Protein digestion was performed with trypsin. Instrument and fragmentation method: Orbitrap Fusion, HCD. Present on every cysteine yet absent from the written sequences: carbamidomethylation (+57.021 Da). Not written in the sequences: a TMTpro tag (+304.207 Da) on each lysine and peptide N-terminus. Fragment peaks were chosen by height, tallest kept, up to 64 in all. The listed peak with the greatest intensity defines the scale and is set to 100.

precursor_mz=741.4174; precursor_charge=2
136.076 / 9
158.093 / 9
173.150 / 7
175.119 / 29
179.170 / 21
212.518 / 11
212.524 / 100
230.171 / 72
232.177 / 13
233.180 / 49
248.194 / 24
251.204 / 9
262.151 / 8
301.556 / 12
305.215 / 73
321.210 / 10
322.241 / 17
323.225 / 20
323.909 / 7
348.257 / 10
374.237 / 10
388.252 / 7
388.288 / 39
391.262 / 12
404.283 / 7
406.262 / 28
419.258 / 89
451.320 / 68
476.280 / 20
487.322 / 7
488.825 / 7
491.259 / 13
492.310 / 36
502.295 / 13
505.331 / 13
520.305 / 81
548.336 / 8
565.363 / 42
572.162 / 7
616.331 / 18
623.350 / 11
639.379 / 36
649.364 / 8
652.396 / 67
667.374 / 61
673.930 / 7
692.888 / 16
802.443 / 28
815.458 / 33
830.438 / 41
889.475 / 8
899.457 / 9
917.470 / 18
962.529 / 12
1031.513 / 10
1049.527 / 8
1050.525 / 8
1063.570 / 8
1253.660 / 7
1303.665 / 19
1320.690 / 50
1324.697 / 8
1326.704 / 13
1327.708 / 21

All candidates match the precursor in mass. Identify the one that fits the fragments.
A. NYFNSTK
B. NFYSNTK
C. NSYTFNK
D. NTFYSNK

Pick D, NTFYSNK. Totals of matched b and y ions: 4 for A, 4 for B, 6 for C and 12 for D.

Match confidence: 99%
Ion assignments:
  419.26 b_1
  520.31 b_2
  305.22 intact tag
  451.32 y_1
  652.40 y_3
  667.37 b_3
  565.36 y_2
  830.44 b_4
  492.31 a_2
  639.38 a_3
  815.46 y_4
  802.44 a_4
  917.47 b_5
  502.30 b_2-H2O
  962.53 y_5
  391.26 a_1
  1031.51 b_6
  136.08 immonium Y
  899.46 b_5-H2O
  649.36 b_3-H2O
  548.34 y_2-NH3
  1063.57 y_6
  889.48 a_5